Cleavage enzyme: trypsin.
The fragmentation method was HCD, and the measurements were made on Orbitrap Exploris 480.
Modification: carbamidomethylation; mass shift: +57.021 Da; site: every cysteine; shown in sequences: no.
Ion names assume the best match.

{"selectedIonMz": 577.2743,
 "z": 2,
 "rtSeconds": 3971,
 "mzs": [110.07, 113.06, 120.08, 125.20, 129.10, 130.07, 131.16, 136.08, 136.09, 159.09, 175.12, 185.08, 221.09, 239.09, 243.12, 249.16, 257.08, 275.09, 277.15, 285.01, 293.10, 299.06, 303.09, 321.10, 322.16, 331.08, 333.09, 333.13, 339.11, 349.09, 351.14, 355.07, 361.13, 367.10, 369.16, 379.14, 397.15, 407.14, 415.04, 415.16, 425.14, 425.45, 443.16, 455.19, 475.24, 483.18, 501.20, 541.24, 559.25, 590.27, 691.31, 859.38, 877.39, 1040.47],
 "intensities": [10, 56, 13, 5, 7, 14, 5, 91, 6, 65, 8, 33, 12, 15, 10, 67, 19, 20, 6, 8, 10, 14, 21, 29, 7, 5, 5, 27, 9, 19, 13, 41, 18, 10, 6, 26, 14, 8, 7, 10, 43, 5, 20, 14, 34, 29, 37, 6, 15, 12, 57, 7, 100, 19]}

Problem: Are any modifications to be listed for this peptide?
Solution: The answer is no.

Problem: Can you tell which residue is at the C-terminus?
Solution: Arginine (R)

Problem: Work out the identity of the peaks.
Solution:
* 175.12 = y1
* 475.24 = y3
* 590.27 = y4
* 691.31 = y5
* 877.39 = y6
* 277.15 = b2
* 859.38 = y6-H2O
* 249.16 = a2
* 136.08 = immonium Y
* 159.09 = immonium W

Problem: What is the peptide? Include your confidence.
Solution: LYWTDWNR - 99%

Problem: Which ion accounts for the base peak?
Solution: What appears at m/z 877.39 is y6, namely the last 6 residues (WTDWNR), charge 1+.

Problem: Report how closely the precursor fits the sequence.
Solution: The calculated m/z is 577.2749, so the error is -1.0 ppm.